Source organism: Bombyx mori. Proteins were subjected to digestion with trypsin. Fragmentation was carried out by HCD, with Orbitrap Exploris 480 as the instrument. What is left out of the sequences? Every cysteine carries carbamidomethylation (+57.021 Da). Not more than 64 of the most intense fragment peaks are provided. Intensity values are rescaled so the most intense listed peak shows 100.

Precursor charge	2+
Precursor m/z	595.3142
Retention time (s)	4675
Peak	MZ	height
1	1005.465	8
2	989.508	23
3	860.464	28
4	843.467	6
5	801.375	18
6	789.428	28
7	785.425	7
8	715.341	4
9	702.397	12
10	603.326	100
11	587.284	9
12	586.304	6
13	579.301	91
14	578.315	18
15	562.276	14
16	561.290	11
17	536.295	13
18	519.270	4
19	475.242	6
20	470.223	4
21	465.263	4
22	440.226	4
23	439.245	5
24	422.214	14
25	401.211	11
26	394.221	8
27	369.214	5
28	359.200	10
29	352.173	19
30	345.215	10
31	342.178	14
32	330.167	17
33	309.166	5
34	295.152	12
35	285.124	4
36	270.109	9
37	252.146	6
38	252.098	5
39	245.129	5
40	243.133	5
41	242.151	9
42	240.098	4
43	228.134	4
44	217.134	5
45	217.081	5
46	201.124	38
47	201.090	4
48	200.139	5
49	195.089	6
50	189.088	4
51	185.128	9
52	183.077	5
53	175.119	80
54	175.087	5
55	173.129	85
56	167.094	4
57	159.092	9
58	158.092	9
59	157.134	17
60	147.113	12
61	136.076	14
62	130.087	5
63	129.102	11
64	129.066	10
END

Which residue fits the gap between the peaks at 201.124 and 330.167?
Observed difference: 129.043. Matching residue: glutamate (E). Residue mass: 129.043.

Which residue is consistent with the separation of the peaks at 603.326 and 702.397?
The residue matching the gap of 99.071 is valine (V), residue mass 99.068.

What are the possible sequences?
SLEASVPFPSR
ID confidence: 99%

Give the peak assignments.
y1 175.119; y3 359.200; y5 603.326; y6 702.397; y7 789.428; y8 860.464; y9 989.508; b2 201.124; b3 330.167; y1-NH3 158.092; y3-NH3 342.178; b5-H2O 470.223; a2 173.129; precursor-H2O^2+ 586.304; int(PF-CO) 217.134; int(LE) 243.133; int(PF) 245.129

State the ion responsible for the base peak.
Assignment for m/z 603.326: y5, i.e. the last 5 residues (PFPSR), charge 1+.